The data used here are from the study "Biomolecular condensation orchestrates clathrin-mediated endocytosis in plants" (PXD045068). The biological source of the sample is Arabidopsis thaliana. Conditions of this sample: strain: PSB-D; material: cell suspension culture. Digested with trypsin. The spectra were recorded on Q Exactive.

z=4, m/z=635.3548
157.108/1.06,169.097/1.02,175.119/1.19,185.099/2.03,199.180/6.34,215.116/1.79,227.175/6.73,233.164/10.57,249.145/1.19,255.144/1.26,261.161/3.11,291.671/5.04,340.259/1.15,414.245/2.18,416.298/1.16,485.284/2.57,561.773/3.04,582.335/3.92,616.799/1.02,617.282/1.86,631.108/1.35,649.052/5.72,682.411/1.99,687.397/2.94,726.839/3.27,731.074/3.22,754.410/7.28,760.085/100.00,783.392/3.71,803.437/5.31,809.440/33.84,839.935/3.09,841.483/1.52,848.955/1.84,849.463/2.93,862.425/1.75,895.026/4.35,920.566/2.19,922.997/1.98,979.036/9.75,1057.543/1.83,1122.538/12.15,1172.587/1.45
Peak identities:
  760.085 y22^3+
  233.164 a2
  979.036 b18^2+
  649.052 y19^3+
  291.671 y6^2+
  895.026 y18^2+
  582.335 y6
  731.074 y21^3+
  261.161 b2
  687.397 y20^3+
  485.284 y5
  920.566 y9
  414.245 y4
  682.411 y13^2+
  255.144 y2-17
  175.119 y1
  157.108 y1-18
  169.097 int(PA)
Candidate sequences:
1. LFSMDRPAGLSSSLRPLKPAAAPR (very likely)
Molecular formula: C112H188N34O31S | Calculated monoisotopic mass: 2537.3900 Da | Precursor mass error: +0.0 ppm | Measured neutral mass: 2537.390 Da | Residues whose order the peaks leave open: L1-F2, P7-S11, S12-R15, P16-K18, A21-P23